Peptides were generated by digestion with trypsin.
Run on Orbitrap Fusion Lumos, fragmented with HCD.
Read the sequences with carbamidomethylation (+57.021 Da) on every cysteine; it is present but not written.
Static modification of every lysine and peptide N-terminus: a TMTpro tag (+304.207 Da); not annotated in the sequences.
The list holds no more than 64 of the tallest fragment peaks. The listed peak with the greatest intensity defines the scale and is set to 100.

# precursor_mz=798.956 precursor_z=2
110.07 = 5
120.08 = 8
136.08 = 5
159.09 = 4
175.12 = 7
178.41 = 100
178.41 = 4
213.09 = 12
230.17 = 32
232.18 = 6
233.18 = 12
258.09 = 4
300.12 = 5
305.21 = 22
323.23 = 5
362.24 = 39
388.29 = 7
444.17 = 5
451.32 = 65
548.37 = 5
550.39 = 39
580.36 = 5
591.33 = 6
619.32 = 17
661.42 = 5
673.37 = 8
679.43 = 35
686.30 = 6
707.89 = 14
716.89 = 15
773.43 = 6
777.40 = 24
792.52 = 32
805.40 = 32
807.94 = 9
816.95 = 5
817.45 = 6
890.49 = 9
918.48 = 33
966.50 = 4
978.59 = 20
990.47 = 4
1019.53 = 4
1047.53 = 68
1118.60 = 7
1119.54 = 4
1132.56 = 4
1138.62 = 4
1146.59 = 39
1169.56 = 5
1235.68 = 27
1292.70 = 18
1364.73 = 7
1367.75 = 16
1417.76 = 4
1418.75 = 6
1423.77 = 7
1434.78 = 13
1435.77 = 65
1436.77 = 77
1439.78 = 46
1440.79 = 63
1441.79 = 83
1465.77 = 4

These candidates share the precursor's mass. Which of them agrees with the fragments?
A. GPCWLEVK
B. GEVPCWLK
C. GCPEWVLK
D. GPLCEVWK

(A)

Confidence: 0.99
Marked peaks: 159.09 (Imm-W) | 305.21 (intact tag) | 362.24 (b(1)) | 444.17 (PCW internal) | 451.32 (y(1)) | 550.39 (y(2)) | 591.33 (a(3)) | 619.32 (b(3)) | 661.42 (y(3)-H2O) | 679.43 (y(3)) | 686.30 (PCWLE internal) | 777.40 (a(4)) | 792.52 (y(4)) | 805.40 (b(4)) | 890.49 (a(5)) | 918.48 (b(5)) | 978.59 (y(5)) | 1019.53 (a(6)) | 1047.53 (b(6)) | 1118.60 (a(7)) | 1138.62 (y(6)) | 1146.59 (b(7)) | 1235.68 (y(7))